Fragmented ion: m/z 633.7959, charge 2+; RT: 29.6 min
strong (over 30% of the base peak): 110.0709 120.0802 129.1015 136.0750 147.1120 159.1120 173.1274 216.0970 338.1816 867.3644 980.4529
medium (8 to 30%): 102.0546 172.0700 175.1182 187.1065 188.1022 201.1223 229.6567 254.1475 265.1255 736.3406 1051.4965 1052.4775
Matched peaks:
m/z 175.1182: y_1 +R
m/z 338.1816: y_2 +Y
m/z 867.3644: y_6
m/z 980.4529: y_7 +I
m/z 1051.4965: y_8 +A
m/z 216.0970: b_2 +NT
m/z 188.1022: a_2
m/z 136.0750: imm. Y
Sequence: NTAINWNDYR
ID confidence: 99%
Modified residues: none
Molecular formula: C55H79N17O18
Theoretical neutral mass: 1265.5789 Da
Precursor mass error: -1.3 ppm
Explained intensity: 37%
Backbone bonds with an ion: 5 of 9
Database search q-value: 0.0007
Precursor neutral mass: 1265.577 Da

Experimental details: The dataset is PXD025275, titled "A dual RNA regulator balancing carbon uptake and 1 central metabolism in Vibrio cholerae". Organism(s): Vibrio cholerae O1 biovar El Tor str. N16961. Sample details: material: cell lysate immunoprecipitate; genotype: wild type with SPA-tagged vcdP over-expression plasmid; treatment: anti-FLAG pull-down; medium: LB; time: mid-log phase. The proteins underwent trypsin digestion. Spectra from Q Exactive Plus, fragmentation method HCD.